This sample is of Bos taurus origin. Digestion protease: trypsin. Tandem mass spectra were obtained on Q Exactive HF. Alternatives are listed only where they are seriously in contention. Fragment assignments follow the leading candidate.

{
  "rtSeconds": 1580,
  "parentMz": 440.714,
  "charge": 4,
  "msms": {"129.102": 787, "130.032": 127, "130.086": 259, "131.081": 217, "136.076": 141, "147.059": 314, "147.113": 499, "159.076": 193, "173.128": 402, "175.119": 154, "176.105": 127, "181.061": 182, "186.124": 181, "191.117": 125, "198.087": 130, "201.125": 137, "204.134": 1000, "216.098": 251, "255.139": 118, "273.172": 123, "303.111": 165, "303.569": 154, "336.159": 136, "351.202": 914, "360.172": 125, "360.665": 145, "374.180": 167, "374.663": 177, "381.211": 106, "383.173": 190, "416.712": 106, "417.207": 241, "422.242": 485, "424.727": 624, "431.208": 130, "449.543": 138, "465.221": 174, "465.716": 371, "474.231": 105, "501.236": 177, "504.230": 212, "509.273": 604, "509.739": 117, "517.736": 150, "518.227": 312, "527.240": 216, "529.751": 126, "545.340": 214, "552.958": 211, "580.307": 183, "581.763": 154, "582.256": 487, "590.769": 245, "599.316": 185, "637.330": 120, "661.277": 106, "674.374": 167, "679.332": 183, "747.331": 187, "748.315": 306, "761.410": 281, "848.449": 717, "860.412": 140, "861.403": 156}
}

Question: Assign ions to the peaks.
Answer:
* 204.134 = y2
* 351.202 = y3
* 129.102 = y1-18
* 509.273 = y5
* 147.113 = y1
* 582.256 = b10-17^2
* 422.242 = y4
* 518.227 = b8-17^2
* 748.315 = b6-17
* 130.086 = y1-17
* 216.098 = internal GAS
* 590.769 = b10^2
* 131.081 = internal AS-28
* 527.240 = b4
* 159.076 = internal AS
* 383.173 = b6^2
* 747.331 = b6-18
* 580.307 = y6
* 186.124 = y2-18
* 374.663 = b6-17^2
* 303.111 = internal C(pam)AG
* 861.403 = b7-17
* 581.763 = b10-18^2
* 517.736 = b8-18^2
* 860.412 = b7-18
* 431.208 = b7-17^2
* 198.087 = internal GAS-18
* 176.105 = y3^2
* 637.330 = y7
* 255.139 = y5^2

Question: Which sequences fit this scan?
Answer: QFNHTHIC(pam)AGASAFGK (prob. 0.99)

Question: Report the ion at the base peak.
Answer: m/z 204.134: y2, the last 2 residues (GK), charge 1+.